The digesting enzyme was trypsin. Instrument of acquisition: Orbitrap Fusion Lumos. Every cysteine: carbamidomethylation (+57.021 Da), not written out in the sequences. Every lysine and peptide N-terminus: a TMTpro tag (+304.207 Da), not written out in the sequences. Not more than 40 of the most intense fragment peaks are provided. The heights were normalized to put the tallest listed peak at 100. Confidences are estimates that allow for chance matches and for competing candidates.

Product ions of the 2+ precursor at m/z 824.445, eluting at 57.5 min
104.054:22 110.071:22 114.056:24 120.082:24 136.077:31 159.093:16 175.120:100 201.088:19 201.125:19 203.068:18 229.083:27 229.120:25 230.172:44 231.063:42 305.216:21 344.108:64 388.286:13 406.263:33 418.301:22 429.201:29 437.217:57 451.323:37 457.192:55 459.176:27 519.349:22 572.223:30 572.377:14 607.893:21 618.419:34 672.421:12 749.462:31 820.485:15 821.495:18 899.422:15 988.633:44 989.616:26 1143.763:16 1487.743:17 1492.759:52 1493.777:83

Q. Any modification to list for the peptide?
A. Negative.

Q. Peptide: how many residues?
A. The peptide has 11 residues.

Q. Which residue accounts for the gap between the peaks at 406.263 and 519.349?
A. They sit 113.086 apart, and that matches leucine or isoleucine (L/I) (residue mass 113.084).

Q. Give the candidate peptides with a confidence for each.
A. TLVMAIYDFDR (confidence 99%)

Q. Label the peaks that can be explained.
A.
ion	m/z
imm(M)	104.054
imm(F)	120.082
imm(Y)	136.077
y_1	175.120
tag ion	305.216
b_1	406.263
y_3	437.217
b_2	519.349
b_3	618.419
b_4	749.462
b_5	820.485
y_7	899.422

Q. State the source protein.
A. Synaptotagmin-2 (Syt2, P46097), residues 224 to 234 (not unique: other genes encoding it, 1).

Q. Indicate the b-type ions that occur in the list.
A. b1, b2, b3, b4 and b5.